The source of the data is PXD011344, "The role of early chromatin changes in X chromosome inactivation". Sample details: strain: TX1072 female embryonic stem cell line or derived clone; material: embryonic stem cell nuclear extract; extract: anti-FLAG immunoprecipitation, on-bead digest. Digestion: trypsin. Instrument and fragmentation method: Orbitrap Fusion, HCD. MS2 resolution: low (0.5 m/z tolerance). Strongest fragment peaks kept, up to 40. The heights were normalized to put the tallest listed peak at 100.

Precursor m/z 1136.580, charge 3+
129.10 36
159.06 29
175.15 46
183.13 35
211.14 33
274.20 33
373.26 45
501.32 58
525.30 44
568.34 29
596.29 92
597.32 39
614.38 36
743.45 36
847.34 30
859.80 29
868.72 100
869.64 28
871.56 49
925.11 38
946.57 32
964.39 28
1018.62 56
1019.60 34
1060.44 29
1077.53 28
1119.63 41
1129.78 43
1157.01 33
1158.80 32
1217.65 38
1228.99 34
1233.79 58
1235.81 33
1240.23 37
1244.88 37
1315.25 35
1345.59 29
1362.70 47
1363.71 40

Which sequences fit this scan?
GPDLAAAPYSTQNSSVLPLYENTFQELQVVR - 99%

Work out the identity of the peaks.
175.15	y1+
274.20	y2+
373.26	y3+
501.32	y4+
525.30	b6+
568.34	a7+
596.29	b7+
597.32	b7+ iso1
614.38	y5+
743.45	y6+
871.56	y7+
925.11	y15++
1018.62	y8+
1019.60	y8+ iso1
1119.63	y9+
1345.59	y11-NH3+ or a14+
1362.70	y11+
1363.71	y11+ iso1

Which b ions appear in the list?
b6 and b7.

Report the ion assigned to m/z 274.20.
m/z 274.20 corresponds to y2+, i.e. the last 2 residues (VR), charge 1+.